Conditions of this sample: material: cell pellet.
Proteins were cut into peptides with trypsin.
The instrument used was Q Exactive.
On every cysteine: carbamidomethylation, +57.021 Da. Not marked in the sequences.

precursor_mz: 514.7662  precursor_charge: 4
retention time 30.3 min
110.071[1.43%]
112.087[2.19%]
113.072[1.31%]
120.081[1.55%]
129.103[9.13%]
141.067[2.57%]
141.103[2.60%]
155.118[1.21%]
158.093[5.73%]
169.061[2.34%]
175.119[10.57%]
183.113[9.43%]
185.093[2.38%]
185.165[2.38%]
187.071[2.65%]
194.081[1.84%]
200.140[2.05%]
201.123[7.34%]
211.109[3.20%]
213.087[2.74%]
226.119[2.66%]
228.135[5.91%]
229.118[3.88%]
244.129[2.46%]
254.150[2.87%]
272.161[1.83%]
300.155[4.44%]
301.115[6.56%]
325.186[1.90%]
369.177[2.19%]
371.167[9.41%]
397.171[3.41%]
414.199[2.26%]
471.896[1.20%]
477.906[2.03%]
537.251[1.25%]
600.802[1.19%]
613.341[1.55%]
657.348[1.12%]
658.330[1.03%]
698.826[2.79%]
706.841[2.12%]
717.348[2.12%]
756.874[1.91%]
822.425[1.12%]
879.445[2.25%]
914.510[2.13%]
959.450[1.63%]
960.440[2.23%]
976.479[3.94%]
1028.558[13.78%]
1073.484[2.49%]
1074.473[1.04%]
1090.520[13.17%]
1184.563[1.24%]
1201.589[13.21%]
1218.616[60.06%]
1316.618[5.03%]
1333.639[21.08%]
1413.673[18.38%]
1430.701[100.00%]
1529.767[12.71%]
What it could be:
- LNADIVPDKNGNMTQNRR, probability 0.99
Elemental formula: C83H142N30O29S
Matched intensity: 79%
Cleavages seen: 10 of 17
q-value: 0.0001
Precursor neutral mass: 2055.036 Da
Fragment annotation:
110.071[1.43%] none
112.087[2.19%] immonium R-NH3
113.072[1.31%] none
120.081[1.55%] none
129.103[9.13%] none
141.067[2.57%] none
141.103[2.60%] none
155.118[1.21%] none
158.093[5.73%] y1-NH3
169.061[2.34%] none
175.119[10.57%] y1
183.113[9.43%] none
185.093[2.38%] int(PD-CO)
185.165[2.38%] none
187.071[2.65%] int(AD)
194.081[1.84%] none
200.140[2.05%] a2
201.123[7.34%] int(DI-CO)
211.109[3.20%] b2-NH3
213.087[2.74%] int(PD)
226.119[2.66%] none
228.135[5.91%] b2
229.118[3.88%] int(DI)
244.129[2.46%] int(DK)
254.150[2.87%] none
272.161[1.83%] none
300.155[4.44%] int(ADI)
301.115[6.56%] int(NAD)
325.186[1.90%] none
369.177[2.19%] none
371.167[9.41%] none
397.171[3.41%] b4-NH3
414.199[2.26%] b4
471.896[1.20%] none
477.906[2.03%] none
537.251[1.25%] y9-NH3 2+
600.802[1.19%] y10-H2O 2+
613.341[1.55%] none
657.348[1.12%] y5-NH3
658.330[1.03%] none
698.826[2.79%] none
706.841[2.12%] y12-H2O 2+
717.348[2.12%] none
756.874[1.91%] y13-NH3 2+
822.425[1.12%] none
879.445[2.25%] y15 2+
914.510[2.13%] none
959.450[1.63%] y8-NH3
960.440[2.23%] none
976.479[3.94%] y8
1028.558[13.78%] none
1073.484[2.49%] y9-NH3
1074.473[1.04%] none
1090.520[13.17%] y9
1184.563[1.24%] none
1201.589[13.21%] y10-NH3
1218.616[60.06%] y10
1316.618[5.03%] y11-NH3
1333.639[21.08%] y11
1413.673[18.38%] y12-NH3
1430.701[100.00%] y12
1529.767[12.71%] y13